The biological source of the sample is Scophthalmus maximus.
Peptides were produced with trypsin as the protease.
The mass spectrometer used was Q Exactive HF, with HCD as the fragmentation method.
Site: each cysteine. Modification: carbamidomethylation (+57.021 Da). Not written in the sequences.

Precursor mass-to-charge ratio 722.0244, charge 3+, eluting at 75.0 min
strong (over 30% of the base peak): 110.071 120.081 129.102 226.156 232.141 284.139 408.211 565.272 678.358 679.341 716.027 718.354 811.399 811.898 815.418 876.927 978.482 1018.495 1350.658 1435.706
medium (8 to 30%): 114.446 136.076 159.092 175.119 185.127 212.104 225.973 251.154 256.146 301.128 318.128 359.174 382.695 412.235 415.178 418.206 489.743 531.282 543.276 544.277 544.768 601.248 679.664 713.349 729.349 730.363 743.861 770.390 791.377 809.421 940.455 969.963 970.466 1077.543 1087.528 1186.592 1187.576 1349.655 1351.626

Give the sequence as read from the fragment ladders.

The uncharged mass of the precursor at m/z 722.0244 (3+) is 2163.051 Da.

y ions read from the C-terminal end; the starting point is water plus a proton (19.018):
y1 175.119: +156.101 = R
y2 232.141: +57.022 = G
y? 418.206: +186.065 = perhaps W, or A + D, or E + G (order unknown)
y? 565.272: +147.066 = F
y? 678.358: +113.086 = L/I
y? 815.418: +137.060 = H
y? 978.482: +163.064 = Y
y? 1077.543: +99.061 = V
y? 1435.706: +358.163 = a stretch that the mass alone does not identify
From the final y ion to the full peptide (MH+): 728.35 = a stretch that the mass alone does not identify

With a proton (1.007) as the starting point, the b ladder from the N-terminus reads:
b2 226.156: +225.149 = perhaps K + P (order unknown)
b3 412.235: +186.079 = W
b4 543.276: +131.041 = M
b5 729.349: +186.073 = W
b7 940.455: +211.106 = perhaps N + P (order unknown)
b8 1087.528: +147.073 = F
b9 1186.592: +99.064 = V
b10 1349.655: +163.063 = Y

The steps fix <225.149>WMW<211.106>FVYHLF<186.065>GR, where a mass stands for residues that they leave open. L stands for leucine or isoleucine, which have the same mass.

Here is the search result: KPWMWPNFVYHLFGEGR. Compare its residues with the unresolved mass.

The gap of 225.149 is KP, calculated 225.148.
The gap of 211.106 is PN, calculated 211.096.
The gap of 186.065 is GE, calculated 186.064.
The whole peptide comes to 2163.051 Da, against 2163.051 measured.

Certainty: confident
Assigned peaks:
mz,ion
175.119,y1
232.141,y2
418.206,y4
565.272,y5
678.358,y6
815.418,y7
408.211,y7^2
978.482,y8
489.743,y8^2
1077.543,y9
1435.706,y12
718.354,y12^2
811.399,y13^2
876.927,y14^2
969.963,y15^2
1018.495,y16^2
226.156,b2
412.235,b3
543.276,b4
729.349,b5
940.455,b7
1087.528,b8
1186.592,b9
1349.655,b10
743.861,b11^2
716.027,p-18^3
212.104,internal-PN
256.146,internal-PW-28
284.139,internal-PW
301.128,internal-YH
318.128,internal-WM
359.174,internal-PNF
415.178,internal-PWM
110.071,imm(H)
120.081,imm(F)
136.076,imm(Y)
159.092,imm(W)
811.898,y13^2 13C
970.466,y15^2 13C
1350.658,b10 13C